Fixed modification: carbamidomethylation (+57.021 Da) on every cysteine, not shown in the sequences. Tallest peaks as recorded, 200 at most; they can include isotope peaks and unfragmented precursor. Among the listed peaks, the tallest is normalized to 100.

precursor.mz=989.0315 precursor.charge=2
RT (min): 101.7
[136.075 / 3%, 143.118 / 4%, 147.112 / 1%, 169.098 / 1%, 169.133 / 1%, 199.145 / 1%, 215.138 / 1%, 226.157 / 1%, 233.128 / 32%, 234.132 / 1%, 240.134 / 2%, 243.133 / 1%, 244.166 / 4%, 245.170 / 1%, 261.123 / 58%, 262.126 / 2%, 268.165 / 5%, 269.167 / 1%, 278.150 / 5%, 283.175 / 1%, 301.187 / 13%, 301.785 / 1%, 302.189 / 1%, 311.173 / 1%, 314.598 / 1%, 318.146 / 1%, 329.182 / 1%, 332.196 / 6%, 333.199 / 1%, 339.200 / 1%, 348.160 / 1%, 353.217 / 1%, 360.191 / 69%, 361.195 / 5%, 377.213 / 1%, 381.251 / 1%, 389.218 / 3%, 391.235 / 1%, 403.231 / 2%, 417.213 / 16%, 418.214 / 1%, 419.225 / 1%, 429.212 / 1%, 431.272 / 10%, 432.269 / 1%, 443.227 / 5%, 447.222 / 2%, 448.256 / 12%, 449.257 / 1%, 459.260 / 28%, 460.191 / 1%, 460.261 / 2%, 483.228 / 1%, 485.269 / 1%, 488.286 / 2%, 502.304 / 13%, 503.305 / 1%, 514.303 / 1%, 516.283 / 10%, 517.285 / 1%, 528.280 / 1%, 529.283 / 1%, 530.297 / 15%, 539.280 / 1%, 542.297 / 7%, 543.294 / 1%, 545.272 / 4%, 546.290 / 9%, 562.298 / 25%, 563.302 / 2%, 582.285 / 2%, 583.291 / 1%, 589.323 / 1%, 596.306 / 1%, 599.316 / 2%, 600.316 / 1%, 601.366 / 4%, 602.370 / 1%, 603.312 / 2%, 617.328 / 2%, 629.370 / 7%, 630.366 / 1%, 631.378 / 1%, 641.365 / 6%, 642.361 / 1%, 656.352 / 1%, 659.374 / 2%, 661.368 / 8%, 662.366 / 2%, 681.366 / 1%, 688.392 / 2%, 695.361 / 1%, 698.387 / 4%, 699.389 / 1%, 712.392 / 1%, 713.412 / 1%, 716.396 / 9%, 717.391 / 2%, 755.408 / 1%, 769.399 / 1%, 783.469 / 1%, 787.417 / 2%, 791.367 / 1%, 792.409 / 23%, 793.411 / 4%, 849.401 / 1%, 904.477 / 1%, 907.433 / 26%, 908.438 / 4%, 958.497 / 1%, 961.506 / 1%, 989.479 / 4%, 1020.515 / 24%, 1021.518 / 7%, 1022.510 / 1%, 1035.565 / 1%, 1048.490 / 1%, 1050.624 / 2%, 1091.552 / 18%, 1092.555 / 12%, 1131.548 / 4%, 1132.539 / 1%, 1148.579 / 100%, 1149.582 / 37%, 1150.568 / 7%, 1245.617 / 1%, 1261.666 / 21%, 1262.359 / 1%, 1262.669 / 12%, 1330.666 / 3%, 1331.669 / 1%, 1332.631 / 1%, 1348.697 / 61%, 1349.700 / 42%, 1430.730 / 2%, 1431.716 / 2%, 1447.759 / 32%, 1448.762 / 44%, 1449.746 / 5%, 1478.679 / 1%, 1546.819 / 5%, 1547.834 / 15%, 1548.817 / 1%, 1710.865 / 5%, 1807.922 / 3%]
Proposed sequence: GIPYVVSLGALDMVNFGPK
Conf.: very high, 99%
PTMs: none
Theoretical neutral mass: 1976.0441 Da
Intensity explained: 81%
Backbone bonds with an ion: 16 of 18
Precursor neutral mass: 1976.048 Da
Fragment assignments: 136.075 -> immonium Y | 143.118 -> a2 | 147.112 -> y1 | 199.145 -> int(VV) | 226.157 -> y2-H2O | 233.128 -> int(PY-CO) | 234.132 -> int(PY-CO) isotope | 244.166 -> y2 | 245.170 -> y2 isotope | 261.123 -> int(PY) | 262.126 -> int(PY) isotope | 268.165 -> b3 | 269.167 -> b3 isotope | 283.175 -> y3-H2O | 301.187 -> y3 | 302.189 -> y3 isotope | 329.182 -> int(SLGA) | 360.191 -> int(PYV) | 361.195 -> int(PYV) isotope | 448.256 -> y4 | 449.257 -> y4 isotope | 459.260 -> int(PYVV) | 460.261 -> int(PYVV) isotope | 502.304 -> a5 | 503.305 -> a5 isotope | 530.297 -> b5 | 545.272 -> y5-NH3 | 546.290 -> int(PYVVS) | 562.298 -> y5 | 563.302 -> y5 isotope | 629.370 -> b6 | 659.374 -> int(PYVVSL) | 661.368 -> y6 | 662.366 -> y6 isotope | 698.387 -> b7-H2O | 699.389 -> b7-H2O isotope | 716.396 -> b7 | 792.409 -> y7 | 793.411 -> y7 isotope | 907.433 -> y8 | 908.438 -> y8 isotope | 1020.515 -> y9 | 1021.518 -> y9 isotope | 1091.552 -> y10 | 1092.555 -> y10 isotope | 1131.548 -> y11-NH3 | 1148.579 -> y11 | 1149.582 -> y11 isotope | 1261.666 -> y12 | 1262.669 -> y12 isotope | 1330.666 -> y13-H2O | 1331.669 -> y13-H2O isotope | 1348.697 -> y13 | 1349.700 -> y13 isotope | 1430.730 -> y14-NH3 | 1447.759 -> y14 | 1448.762 -> y14 isotope | 1546.819 -> y15

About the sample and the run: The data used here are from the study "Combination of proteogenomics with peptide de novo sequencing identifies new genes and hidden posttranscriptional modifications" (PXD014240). organism=Sordaria macrospora. Recorded for this sample: strain: R19027 (wild type); genotype: wild type; genome: PRJNA391581; material: mycelium; time: 7 days; medium: BMM liquid medium; method: trypsin digestion, pH 8. Proteolysis: trypsin.